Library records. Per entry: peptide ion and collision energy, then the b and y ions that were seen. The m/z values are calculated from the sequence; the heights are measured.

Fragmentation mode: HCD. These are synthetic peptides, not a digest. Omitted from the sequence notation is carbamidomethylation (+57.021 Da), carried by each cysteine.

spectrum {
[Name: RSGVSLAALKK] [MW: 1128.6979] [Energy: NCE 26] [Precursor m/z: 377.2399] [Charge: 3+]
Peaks
147.113   7 [y1] / 230.168   6 [y4(2+)] / 244.135   6 [b5(2+)] / 265.687   18 [y5(2+)] / 275.208   15 [y2]
300.677   2 [b6(2+)] / 301.162   16 [b3] / 322.229   6 [y6(2+)] / 336.195   3 [b7(2+)] / 365.745   7 [y7(2+)]
388.292   15 [y3] / 400.230   36 [b4] / 459.329   49 [y4] / 487.262   100 [b5] / 530.366   89 [y5]
600.346   47 [b6] / 643.450   12 [y6] / 671.383   12 [b7] / 730.482   8 [y7] / 742.421   4 [b8]
855.505   3 [b9]
}

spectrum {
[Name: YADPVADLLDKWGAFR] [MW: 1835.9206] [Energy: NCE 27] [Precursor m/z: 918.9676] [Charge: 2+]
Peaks
175.119   2 [y1] / 235.108   3 [b2] / 322.187   2 [y2] / 350.135   6 [b3] / 393.224   1 [y3]
447.187   2 [b4] / 450.246   6 [y4] / 546.256   4 [b5] / 617.293   5 [b6] / 636.325   6 [y5]
646.343   4 [y11(2+)] / 695.878   1 [y12(2+)] / 732.320   5 [b7] / 744.404   100 [y13(2+)] / 764.420   11 [y6]
801.917   23 [y14(2+)] / 837.436   5 [y15(2+)] / 845.404   4 [b8] / 879.447   9 [y7] / 958.488   2 [b9]
992.531   8 [y8] / 1073.515   3 [b10] / 1105.615   7 [y9] / 1201.610   1 [b11] / 1220.642   10 [y10]
1291.679   12 [y11] / 1387.689   2 [b12] / 1390.748   2 [y12] / 1487.801   5 [y13] / 1602.828   1 [y14]
}

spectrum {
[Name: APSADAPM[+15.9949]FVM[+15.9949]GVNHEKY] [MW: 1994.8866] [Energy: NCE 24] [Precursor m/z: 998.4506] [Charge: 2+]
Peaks
442.193   80 [b5] / 513.230   80 [b6] / 690.321   40 [y5] / 742.339   40 [y12(2+)] / 777.858   40 [y13(2+)]
846.410   20 [y7] / 907.914   100 [b17(2+)] / 914.406   40 [y16(2+)] / 962.932   40 [y17(2+)] / 993.446   20 [y8]
1483.671   60 [y12]
}

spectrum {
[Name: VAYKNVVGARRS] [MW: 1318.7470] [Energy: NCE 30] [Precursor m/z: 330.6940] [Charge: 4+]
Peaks
171.113   4 [b2] / 273.659   8 [y5(2+)] / 323.193   13 [y6(2+)] / 329.533   7 [y9(3+)] / 372.727   17 [y7(2+)]
383.888   7 [y10(3+)] / 407.567   7 [y11(3+)] / 429.749   96 [y8(2+)] / 493.796   100 [y9(2+)] / 575.328   19 [y10(2+)]
576.314   6 [b5] / 645.379   2 [y6]
}

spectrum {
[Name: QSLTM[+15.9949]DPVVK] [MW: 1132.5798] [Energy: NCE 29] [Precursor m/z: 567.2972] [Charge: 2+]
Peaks
147.113   44 [y1] / 216.098   16 [b2] / 246.181   36 [y2] / 329.182   10 [b3] / 345.250   5 [y3]
403.210   32 [y7(2+)] / 442.302   100 [y4] / 459.752   8 [y8(2+)] / 557.329   35 [y5] / 692.292   5 [b6]
704.365   46 [y6] / 805.412   62 [y7] / 888.413   5 [b8] / 918.496   30 [y8] / 987.482   2 [b9]
1005.529   14 [y9]
}

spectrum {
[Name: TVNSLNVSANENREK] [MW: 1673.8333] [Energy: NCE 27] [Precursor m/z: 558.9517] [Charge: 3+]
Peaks
201.123   13 [b2] / 315.166   3 [b3] / 474.231   1 [y8(2+)] / 523.765   1 [y9(2+)] / 580.786   7 [y10(2+)]
637.328   7 [y11(2+)] / 680.844   14 [y12(2+)] / 737.866   100 [y13(2+)] / 787.400   3 [y14(2+)] / 789.385   2 [y6]
860.422   2 [y7] / 947.454   7 [y8] / 1046.522   2 [y9] / 1160.565   2 [y10]
}

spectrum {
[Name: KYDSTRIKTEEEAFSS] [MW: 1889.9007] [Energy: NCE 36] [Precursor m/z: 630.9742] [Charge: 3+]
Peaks
106.050   42 [y1] / 193.082   100 [y2] / 292.166   9 [b2] / 340.150   5 [y3] / 376.190   3 [b6(2+)]
407.193   14 [b3] / 432.732   2 [b7(2+)] / 496.780   3 [b8(2+)] / 595.272   3 [b5] / 611.825   11 [b10(2+)]
676.346   14 [b11(2+)] / 699.349   3 [y12(2+)] / 740.868   23 [b12(2+)] / 751.373   8 [b6] / 776.386   62 [b13(2+)]
849.920   18 [b14(2+)] / 864.457   8 [b7] / 992.552   5 [b8] / 1222.643   3 [b10]
}

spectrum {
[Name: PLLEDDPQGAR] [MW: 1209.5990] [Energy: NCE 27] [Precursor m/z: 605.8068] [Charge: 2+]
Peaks
175.119   3 [y1] / 211.144   74 [b2] / 246.156   1 [y2] / 303.178   5 [y3] / 324.228   21 [b3]
431.236   1 [y4] / 453.271   12 [b4] / 500.738   6 [y9(2+)] / 528.289   79 [y5] / 557.280   3 [y10(2+)]
568.298   11 [b5] / 643.316   20 [y6] / 683.325   22 [b6] / 758.343   30 [y7] / 887.385   56 [y8]
908.436   2 [b8] / 965.457   1 [b9] / 1000.469   100 [y9] / 1113.553   19 [y10]
}

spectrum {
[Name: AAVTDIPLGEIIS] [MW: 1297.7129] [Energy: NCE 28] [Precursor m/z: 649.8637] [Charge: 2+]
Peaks
106.050   24 [y1] / 143.081   15 [b2] / 219.134   76 [y2] / 242.150   42 [b3] / 343.198   11 [b4]
458.225   50 [b5] / 571.309   81 [b6] / 728.419   100 [y7] / 838.467   9 [b9] / 967.509   88 [b10]
1057.578   12 [y10] / 1080.594   53 [b11]
}